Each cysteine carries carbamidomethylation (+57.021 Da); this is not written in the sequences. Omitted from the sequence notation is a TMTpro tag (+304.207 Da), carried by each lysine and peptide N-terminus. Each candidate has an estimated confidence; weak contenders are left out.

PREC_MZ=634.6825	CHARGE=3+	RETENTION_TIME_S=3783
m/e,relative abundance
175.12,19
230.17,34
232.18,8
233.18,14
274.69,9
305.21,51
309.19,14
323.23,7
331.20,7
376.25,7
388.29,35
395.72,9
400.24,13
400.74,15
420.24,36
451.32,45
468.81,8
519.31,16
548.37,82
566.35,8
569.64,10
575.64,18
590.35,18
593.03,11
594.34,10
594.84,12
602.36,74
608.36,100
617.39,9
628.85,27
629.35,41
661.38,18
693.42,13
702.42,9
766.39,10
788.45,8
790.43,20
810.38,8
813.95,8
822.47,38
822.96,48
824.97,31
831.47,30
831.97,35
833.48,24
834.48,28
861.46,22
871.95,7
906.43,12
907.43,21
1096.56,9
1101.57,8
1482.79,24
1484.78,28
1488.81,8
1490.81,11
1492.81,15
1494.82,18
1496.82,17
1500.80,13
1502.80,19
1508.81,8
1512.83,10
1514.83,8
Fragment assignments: 451.32 [y1 +K], 548.37 [y2 +P], 274.69 [y2^2], 420.24 [b1 +D], 519.31 [b2 +V], 590.35 [b3 +A], 661.38 [b4 +A], 790.43 [b5 +E], 861.46 [b6 +A], 594.34 [b9^2 +VAR], 617.39 [y3-H3PO4], 628.85 [b10-H3PO4^2], 305.21 [whole tag], 594.84 [b9^2 M+1], 629.35 [b10-H3PO4^2 M+1]
Ranked matches:
1. DVAAEAVARS[Phospho]PK: 99%
Modifications: phosphorylation on S10 | Backbone bonds with an ion: 9 of 11 | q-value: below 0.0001 | Neutral mass: 1901.026 Da | Order taken from the database: V7-R9

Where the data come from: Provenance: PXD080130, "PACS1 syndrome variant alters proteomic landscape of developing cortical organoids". The sample material stems from Homo sapiens. Experimental condition: material: cortical organoids. The protein sample was treated with trypsin for digestion. Fragment spectra were generated by HCD and measured on Orbitrap Fusion Lumos.